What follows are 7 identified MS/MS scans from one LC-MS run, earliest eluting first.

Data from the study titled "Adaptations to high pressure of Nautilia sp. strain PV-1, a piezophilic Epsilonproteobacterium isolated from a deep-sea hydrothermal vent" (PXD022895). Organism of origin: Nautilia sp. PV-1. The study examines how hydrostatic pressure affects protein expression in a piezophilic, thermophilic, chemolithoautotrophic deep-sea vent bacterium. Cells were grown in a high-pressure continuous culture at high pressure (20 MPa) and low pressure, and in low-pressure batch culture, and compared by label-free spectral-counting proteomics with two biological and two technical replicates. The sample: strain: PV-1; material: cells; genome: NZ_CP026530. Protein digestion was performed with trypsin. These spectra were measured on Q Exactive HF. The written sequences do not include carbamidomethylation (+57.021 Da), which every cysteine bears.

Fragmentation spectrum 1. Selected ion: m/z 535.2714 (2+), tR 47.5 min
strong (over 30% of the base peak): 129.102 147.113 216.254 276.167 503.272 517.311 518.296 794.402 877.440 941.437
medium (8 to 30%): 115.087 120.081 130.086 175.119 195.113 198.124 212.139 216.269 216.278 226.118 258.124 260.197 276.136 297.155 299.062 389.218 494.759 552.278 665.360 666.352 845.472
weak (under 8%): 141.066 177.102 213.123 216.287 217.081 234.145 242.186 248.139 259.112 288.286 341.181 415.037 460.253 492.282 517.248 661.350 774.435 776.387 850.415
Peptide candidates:
#1 KM[+15.9949]ELFETR	high, 99%
PTMs: oxidation on M2 | Observed mass: 1068.528 Da
Explained peaks: {"120.081": "Imm-F", "175.119": "y1", "212.139": "b2-64", "248.139": "a2", "258.124": "b2-18", "259.112": "b2-17", "276.136": "b2", "276.167": "y2", "341.181": "b3-64", "503.272": "precursor-64^2", "552.278": "y4", "665.360": "y5", "776.387": "y6-18", "794.402": "y6", "877.440": "y7-64", "941.437": "y7"}

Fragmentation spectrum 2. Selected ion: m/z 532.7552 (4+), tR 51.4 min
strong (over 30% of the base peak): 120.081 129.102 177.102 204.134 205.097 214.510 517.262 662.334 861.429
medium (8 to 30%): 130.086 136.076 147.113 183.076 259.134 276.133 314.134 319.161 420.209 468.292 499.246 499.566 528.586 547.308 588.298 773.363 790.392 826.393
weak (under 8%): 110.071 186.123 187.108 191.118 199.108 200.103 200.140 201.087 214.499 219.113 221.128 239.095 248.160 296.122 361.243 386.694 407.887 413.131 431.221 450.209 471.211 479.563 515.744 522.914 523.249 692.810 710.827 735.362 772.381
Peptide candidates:
#1 KAEEYGSHDKTFFAPTDGK	fairly high, 90%
PTMs: none | Observed mass: 2126.992 Da
Explained peaks: {"110.071": "Imm-H", "120.081": "Imm-F", "129.102": "y1-18", "130.086": "y1-17", "136.076": "Imm-Y", "147.113": "y1", "186.123": "y2-18", "187.108": "y2-17", "200.140": "b2", "204.134": "y2", "259.134": "y5^2", "296.122": "PTD-18 internal", "314.134": "PTD internal", "319.161": "y3", "420.209": "y4", "499.246": "y5-18", "517.262": "y5", "588.298": "y6", "735.362": "y7"}

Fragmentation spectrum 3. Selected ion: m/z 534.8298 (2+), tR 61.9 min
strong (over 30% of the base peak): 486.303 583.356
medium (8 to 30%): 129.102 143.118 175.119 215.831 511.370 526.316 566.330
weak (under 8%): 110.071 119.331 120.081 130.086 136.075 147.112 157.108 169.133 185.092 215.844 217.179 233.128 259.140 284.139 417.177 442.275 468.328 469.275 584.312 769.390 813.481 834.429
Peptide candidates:
#1 RVVIDPITR	high, 99%
PTMs: none | Observed mass: 1067.645 Da
Explained peaks: {"157.108": "y1-18", "175.119": "y1", "259.140": "y2-17", "468.328": "b4", "469.275": "y4-17", "486.303": "y4", "526.316": "precursor-17^2", "566.330": "b5-17", "583.356": "b5", "813.481": "y7"}

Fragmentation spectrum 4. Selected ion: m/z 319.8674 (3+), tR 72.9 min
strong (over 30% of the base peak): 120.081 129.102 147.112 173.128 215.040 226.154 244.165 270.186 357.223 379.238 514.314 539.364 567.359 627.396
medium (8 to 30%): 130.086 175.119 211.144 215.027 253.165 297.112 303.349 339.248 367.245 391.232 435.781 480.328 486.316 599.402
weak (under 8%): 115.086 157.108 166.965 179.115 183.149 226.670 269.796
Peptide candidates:
#1 SLRPLFPK	high, 99%
PTMs: none | Observed mass: 956.580 Da
Explained peaks: {"120.081": "Imm-F", "129.102": "y1-18", "130.086": "y1-17", "147.112": "y1", "173.128": "a2", "179.115": "b3^2", "183.149": "PL-28 internal", "211.144": "PL internal", "226.154": "y2-18", "244.165": "y2", "357.223": "b3", "367.245": "LRP internal", "379.238": "y6^2", "391.232": "y3", "435.781": "y7^2", "480.328": "LRPL internal", "514.314": "RPLF internal", "539.364": "a5", "567.359": "b5"}

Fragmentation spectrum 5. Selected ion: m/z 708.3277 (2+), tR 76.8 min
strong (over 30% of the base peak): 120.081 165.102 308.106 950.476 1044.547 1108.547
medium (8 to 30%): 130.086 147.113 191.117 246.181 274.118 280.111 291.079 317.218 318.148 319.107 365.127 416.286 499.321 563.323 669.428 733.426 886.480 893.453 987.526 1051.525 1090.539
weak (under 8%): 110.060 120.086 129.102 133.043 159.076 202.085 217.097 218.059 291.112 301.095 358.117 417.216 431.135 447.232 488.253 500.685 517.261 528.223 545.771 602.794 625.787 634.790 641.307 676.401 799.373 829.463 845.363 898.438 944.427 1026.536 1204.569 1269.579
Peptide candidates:
#1 FCGTGCGIM[+15.9949]VAVK	high, 99%
PTMs: oxidation on M9 | Observed mass: 1414.641 Da
Explained peaks: {"120.081": "Imm-F", "129.102": "y1-18", "130.086": "y1-17", "133.043": "Imm-C(cam)", "147.113": "y1", "159.076": "GT internal", "218.059": "CG internal", "246.181": "y2", "280.111": "a2", "301.095": "CGT-18 internal", "308.106": "b2", "317.218": "y3", "318.148": "GIM[+15.9949] internal", "319.107": "CGT internal", "365.127": "b3", "416.286": "y4", "417.216": "GIM[+15.9949]V internal", "447.232": "y8^2", "499.321": "y5-64", "517.261": "y10-18^2", "545.771": "y11-18^2", "563.323": "y5", "602.794": "y12-64^2", "625.787": "y12-18^2", "634.790": "y12^2", "669.428": "y7-64", "676.401": "y6", "733.426": "y7", "829.463": "y8-64", "886.480": "y9-64", "893.453": "y8", "950.476": "y9", "987.526": "y10-64", "1044.547": "y11-64", "1051.525": "y10", "1090.539": "y11-18", "1108.547": "y11"}

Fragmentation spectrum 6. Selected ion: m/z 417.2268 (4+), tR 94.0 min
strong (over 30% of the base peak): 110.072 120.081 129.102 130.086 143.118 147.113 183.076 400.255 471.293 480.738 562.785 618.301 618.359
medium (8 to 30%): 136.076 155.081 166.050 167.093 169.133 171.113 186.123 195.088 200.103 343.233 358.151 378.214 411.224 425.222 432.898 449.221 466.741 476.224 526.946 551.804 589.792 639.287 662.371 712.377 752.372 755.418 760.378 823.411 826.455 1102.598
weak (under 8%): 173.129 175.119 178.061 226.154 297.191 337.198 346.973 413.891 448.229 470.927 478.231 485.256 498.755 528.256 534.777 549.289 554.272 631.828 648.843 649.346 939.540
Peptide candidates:
#1 AQGLGHYIAHFAGPVK	high, 99%
PTMs: none | Observed mass: 1664.878 Da
Explained peaks: {"110.072": "Imm-H", "120.081": "Imm-F", "129.102": "y1-18", "130.086": "y1-17", "136.076": "Imm-Y", "143.118": "GL-28 internal", "147.113": "y1", "155.081": "GP internal", "167.093": "GH-28 internal", "171.113": "GL internal", "183.076": "b2-17", "195.088": "GH internal", "200.103": "b2", "343.233": "y3", "358.151": "GHY internal", "378.214": "y7^2", "400.255": "y4", "413.891": "y11^3", "432.898": "y12^3", "471.293": "y5", "551.804": "y10^2", "589.792": "b11-17^2", "618.359": "y6", "648.843": "y12^2", "649.346": "y12^2 iso1", "755.418": "y7", "823.411": "b8-17", "826.455": "y8", "939.540": "y9", "1102.598": "y10"}

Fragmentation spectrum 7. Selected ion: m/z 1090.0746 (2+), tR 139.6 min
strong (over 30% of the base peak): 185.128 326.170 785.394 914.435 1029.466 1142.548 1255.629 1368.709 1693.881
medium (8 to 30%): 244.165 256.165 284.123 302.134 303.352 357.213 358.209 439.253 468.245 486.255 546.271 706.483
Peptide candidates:
#1 ALATEPDLLLLDEPAAGMNPK	high, 99%
PTMs: none | Observed mass: 2178.135 Da
Explained peaks: {"185.128": "b2", "244.165": "y2", "256.165": "b3", "284.123": "ATE-18 internal", "302.134": "ATE internal", "326.170": "PDL internal", "357.213": "b4", "358.209": "y3", "439.253": "PDLL internal", "468.245": "b5-18", "486.255": "b5", "546.271": "y5", "785.394": "y8", "914.435": "y9", "1029.466": "y10", "1142.548": "y11", "1255.629": "y12", "1368.709": "y13", "1693.881": "y16"}